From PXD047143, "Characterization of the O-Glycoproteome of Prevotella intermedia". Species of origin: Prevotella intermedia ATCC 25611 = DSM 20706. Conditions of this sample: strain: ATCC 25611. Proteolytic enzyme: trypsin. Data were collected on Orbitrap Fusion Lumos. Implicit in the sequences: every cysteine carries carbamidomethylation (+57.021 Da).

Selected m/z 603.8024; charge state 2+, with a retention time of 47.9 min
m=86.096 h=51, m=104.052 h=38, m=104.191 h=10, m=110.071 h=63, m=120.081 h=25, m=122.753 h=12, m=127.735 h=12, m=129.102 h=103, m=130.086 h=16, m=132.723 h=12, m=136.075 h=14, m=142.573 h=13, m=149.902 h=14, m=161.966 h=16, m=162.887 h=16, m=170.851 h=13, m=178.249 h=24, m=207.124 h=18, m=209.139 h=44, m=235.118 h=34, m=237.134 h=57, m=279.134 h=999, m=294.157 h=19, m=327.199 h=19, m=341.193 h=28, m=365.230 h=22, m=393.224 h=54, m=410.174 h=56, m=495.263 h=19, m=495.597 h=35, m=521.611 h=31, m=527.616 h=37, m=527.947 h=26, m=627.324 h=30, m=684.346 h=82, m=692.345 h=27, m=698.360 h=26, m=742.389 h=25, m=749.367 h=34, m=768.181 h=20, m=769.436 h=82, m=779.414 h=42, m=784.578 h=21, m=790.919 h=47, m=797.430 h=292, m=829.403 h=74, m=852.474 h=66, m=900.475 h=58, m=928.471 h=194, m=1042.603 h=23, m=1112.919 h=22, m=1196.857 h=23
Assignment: HVGVSFGLMPY
ID confidence: confident
Mods: none
Calculated monoisotopic mass: 1205.5903 Da
Mass error: -0.1 ppm
Matched intensity: 71%
Bonds covered: 7 of 10
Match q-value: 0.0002
Observed mass: 1205.590 Da
Specificity: one end was not made by the enzyme
Order not fixed by the main ion series: H1-V2, S5-F6, P10-Y11
Fragment ions: 86.096 = imm(L/I) | 104.052 = imm(M) | 110.071 = imm(H) | 120.081 = imm(F) | 136.075 = imm(Y) | 209.139 = a2 | 237.134 = b2 | 279.134 = y2 | 294.157 = b3 | 365.230 = a4 | 393.224 = b4 | 410.174 = y3 | 627.324 = b6 | 684.346 = b7 | 769.436 = a8 | 779.414 = b8-H2O | 797.430 = b8 | 900.475 = a9 | 928.471 = b9